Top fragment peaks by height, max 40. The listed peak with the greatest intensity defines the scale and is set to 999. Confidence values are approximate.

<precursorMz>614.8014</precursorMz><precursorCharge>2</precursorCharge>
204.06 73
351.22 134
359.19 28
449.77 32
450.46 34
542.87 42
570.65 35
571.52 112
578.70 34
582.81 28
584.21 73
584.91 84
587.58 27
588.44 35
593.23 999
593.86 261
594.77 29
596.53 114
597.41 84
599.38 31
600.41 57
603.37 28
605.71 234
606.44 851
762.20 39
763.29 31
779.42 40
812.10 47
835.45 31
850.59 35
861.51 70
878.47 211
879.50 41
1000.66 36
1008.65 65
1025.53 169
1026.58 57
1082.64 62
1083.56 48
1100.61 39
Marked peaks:
204.06 y2
351.22 y3
450.46 y4
449.77 y7^2
542.87 y9^2
779.42 b6
878.47 b7
1025.53 b8
1082.64 b9
599.38 b5-NH3
861.51 b7-NH3
605.71 precursor-H2O^2
879.50 b7 iso1
1026.58 b8 iso1
1083.56 b9 iso1
Putative IDs:
1. (+43.01)-TGEREYVFGK | 0.85
Modified residues: carbamylation on the N-terminus
Formula: C54H81N15O18
Intensity explained: 29%
Protein: Iron-sulfur cluster carrier protein (salA, P50863)
Location: 283-292
Organism: Bacillus subtilis
Precursor neutral mass: 1227.588 Da

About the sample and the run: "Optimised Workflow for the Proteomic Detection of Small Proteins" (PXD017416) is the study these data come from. The sample was taken from Bacillus subtilis subsp. subtilis str. 168. The protease used was trypsin. Fragmentation method: CID. Fragment m/z values are accurate only to about 0.5.